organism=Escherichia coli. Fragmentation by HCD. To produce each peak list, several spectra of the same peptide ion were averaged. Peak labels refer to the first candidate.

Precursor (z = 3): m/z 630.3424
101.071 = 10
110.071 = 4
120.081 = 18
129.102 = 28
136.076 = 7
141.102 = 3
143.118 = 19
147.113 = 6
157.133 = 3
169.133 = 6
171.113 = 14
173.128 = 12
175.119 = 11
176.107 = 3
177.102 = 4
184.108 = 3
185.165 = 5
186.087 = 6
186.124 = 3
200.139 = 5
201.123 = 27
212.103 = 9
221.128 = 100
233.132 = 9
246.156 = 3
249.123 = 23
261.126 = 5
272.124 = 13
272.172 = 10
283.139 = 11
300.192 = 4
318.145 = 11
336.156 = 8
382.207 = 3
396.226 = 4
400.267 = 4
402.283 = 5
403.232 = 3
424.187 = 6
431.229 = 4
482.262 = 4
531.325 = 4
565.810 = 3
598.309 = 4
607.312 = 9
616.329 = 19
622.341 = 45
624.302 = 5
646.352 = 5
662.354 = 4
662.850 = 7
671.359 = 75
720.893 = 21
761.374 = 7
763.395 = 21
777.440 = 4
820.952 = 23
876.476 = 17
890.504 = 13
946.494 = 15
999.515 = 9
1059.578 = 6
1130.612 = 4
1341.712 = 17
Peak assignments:
y1 +K	147.113
y3 +VR	402.283
y4 +E	531.325
y5 +D	646.352
y6 +D	761.374
y8 +GK	946.494
y9 +L	1059.578
y10 +A	1130.612
y10(2+)	565.810
y12 +PN	1341.712
y12(2+)	671.359
y13(2+) +V	720.893
y14(2+) +I	777.440
y15(2+) +S	820.952
b2 +TF	249.123
b3 +S	336.156
b12(2+)	622.341
y1-H2O	129.102
y12-H2O(2+)	662.354
y12-NH3(2+)	662.850
b3-H2O	318.145
b4-H2O	431.229
a2	221.128
internal LG-CO	143.118
internal LG	171.113
internal SI-CO	173.128
internal PN-CO	184.108
internal NA	186.087
internal GK	186.124
internal SI	201.123
internal PN	212.103
internal PNA	283.139
internal SIV	300.192
internal VPNA	382.207
internal PNAL	396.226
immonium F	120.081
Candidate: TFSIVPNALGKDDEVRK
Assignment confidence: 99%
Modified residues: none
Molecular formula: C83H137N23O27
Calculated mass: 1888.0054 Da
Share of listed intensity explained: 72%
Bonds covered: 12 of 16